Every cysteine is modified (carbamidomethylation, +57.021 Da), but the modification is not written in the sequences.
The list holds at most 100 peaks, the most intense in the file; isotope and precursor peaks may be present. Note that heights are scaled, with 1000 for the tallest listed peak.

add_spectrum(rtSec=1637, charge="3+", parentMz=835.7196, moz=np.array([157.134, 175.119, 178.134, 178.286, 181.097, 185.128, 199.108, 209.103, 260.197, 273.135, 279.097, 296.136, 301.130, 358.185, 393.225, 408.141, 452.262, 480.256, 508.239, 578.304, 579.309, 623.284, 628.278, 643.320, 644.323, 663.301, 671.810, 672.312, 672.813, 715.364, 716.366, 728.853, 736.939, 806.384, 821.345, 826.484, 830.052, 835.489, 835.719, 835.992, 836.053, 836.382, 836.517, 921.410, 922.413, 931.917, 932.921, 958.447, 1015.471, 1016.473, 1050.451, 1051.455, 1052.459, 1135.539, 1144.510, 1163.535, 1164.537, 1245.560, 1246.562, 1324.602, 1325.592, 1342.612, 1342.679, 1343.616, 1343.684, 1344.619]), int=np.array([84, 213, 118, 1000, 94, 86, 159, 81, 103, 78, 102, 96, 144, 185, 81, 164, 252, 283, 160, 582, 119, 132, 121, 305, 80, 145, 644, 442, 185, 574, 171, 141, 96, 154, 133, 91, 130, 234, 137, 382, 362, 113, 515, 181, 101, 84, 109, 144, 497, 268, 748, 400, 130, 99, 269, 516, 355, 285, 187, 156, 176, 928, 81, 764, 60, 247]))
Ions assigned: 175.119 is y(1) +R; 393.225 is y(3) +AF; 578.304 is y(5) +GQ; 715.364 is y(6) +H; 358.185 is y(6)++; 958.447 is y(8) +NE; 1015.471 is y(9) +G; 508.239 is y(9)++; 1144.510 is y(10) +E; 1245.560 is y(11) +T; 623.284 is y(11)++; 1342.612 is y(12) +P; 671.810 is y(12)++; 931.917 is y(16)++; 185.128 is b(2) +LA; 480.256 is b(5) +SAH; 643.320 is b(6) +Y; 806.384 is b(7) +Y; 921.410 is b(8) +D; 1050.451 is b(9) +E; 1163.535 is b(10) +L; 1324.602 is y(12)-H2O; 1325.592 is y(12)-NH3; 663.301 is y(12)-NH3++; 157.134 is a(2); 452.262 is a(5); 1135.539 is a(10); 835.719 is precursor+++; 181.097 is PT-H2O internal; 199.108 is PT internal; 209.103 is AH internal; 273.135 is HY-CO internal; 279.097 is YD internal; 296.136 is SAH internal; 301.130 is HY internal; 408.141 is YDE internal; 579.309 is y(5) isotope; 644.323 is b(6) isotope; 672.312 is y(12)++ isotope; 672.813 is y(12)++ 2nd isotope; 716.366 is y(6) isotope; 836.053 is precursor+++ isotope; 836.382 is precursor+++ 2nd isotope; 922.413 is b(8) isotope; 1016.473 is y(9) isotope; 1051.455 is b(9) isotope; 1052.459 is b(9) 2nd isotope; 1164.537 is b(10) isotope; 1246.562 is y(11) isotope; 1343.616 is y(12) isotope; 1344.619 is y(12) 2nd isotope
Ranking:
#1 LASAHYYDELPTEGNEHGQAFR: 99%
Chemical formula: C110H157N31O37
Calculated monoisotopic mass: 2504.1357 Da
Error: +0.5 ppm
Backbone bonds with an ion: 15 of 21
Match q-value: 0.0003
Protein: Fumarate hydratase class I, anaerobic (fumB, P14407)
Residues: 247-268
Organism: Escherichia coli

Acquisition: organism=Escherichia coli. Sample details: run type: fraction series; strain: K12; material: affinity pull-down eluate from cell lysate; genotype: SPA-tagged nusG; treatment: anti-FLAG pull-down, bait NusG; extract: sulfo-SDA crosslinked tryptic peptides, peptide size exclusion fraction; fraction: SEC fraction 08. Digestion protease: trypsin. Data were collected on Orbitrap Fusion Lumos.